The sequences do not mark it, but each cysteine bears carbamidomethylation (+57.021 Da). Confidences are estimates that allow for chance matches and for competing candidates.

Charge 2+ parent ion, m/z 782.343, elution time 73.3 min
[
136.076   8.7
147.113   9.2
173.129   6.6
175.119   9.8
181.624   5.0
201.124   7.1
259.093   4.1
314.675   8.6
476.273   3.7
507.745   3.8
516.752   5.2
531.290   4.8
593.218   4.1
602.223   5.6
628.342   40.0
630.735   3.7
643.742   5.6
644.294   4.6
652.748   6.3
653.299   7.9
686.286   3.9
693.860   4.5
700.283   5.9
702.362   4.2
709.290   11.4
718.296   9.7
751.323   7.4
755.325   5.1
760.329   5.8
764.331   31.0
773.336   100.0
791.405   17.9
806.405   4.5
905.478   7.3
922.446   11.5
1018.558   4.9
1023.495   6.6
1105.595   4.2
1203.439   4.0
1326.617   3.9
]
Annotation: no ion series assigned
Top hit: unidentified

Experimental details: The specimen is from Cricetulus griseus. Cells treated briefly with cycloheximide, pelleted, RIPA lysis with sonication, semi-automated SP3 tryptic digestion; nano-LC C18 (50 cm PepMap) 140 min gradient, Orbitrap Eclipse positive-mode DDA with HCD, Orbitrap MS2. Experimental condition: strain: CHO-K1GS (non-antibody producing); material: cell pellet; medium: CD FortiCHO with 4 mM L-glutamine; treatment: cycloheximide before harvest; dose: 100 µg/ml for 5 min; time: 96 h (exponential phase). Protease: trypsin. Peptides were fragmented with HCD and the spectra were recorded on Orbitrap Eclipse.